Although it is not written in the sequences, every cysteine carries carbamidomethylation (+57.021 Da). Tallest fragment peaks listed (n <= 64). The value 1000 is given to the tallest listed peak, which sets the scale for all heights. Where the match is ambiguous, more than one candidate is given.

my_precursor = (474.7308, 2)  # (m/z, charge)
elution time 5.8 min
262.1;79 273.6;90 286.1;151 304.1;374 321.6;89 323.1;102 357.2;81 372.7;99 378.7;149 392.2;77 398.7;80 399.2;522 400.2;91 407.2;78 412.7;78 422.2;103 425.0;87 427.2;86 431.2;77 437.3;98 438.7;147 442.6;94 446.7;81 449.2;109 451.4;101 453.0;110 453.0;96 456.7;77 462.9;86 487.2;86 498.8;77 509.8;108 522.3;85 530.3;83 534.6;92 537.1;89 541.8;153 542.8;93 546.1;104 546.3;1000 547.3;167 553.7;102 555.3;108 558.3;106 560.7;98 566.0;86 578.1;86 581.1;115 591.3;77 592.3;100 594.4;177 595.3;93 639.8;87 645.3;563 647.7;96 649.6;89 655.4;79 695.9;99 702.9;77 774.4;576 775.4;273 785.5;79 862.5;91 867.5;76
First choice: SSEVFHSR
ID confidence: 99%
Molecular formula: C40H61N13O14; Monoisotopic mass: 947.4461 Da; Error: +1.0 ppm; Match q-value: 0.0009
Peak identities:
m/z 262.1: y2+
m/z 273.6: y4++
m/z 286.1: b3-H2O+
m/z 304.1: b3+
m/z 323.1: y5++
m/z 399.2: y3+
m/z 400.2: y3+ iso1
m/z 431.2: y7++
m/z 546.3: y4+
m/z 547.3: y4+ iso1
m/z 645.3: y5+
m/z 774.4: y6+
m/z 775.4: y6+ iso1

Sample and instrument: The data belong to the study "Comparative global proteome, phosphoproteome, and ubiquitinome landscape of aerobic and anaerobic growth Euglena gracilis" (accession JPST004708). The sample originates from Euglena gracilis. Sample details: strain: NIES-48; material: cells; treatment: anaerobic (sealed, dark, no shaking, 2 days); medium: nitrogen-free modified Cramer-Myers medium pH 3.5; extract: K-epsilon-GG ubiquitin remnant peptide enrichment; method: timsTOF HT, 60 min gradient, DDA. The protein sample was treated with trypsin for digestion. Fragments were measured at unit resolution, so match them within 0.5 m/z.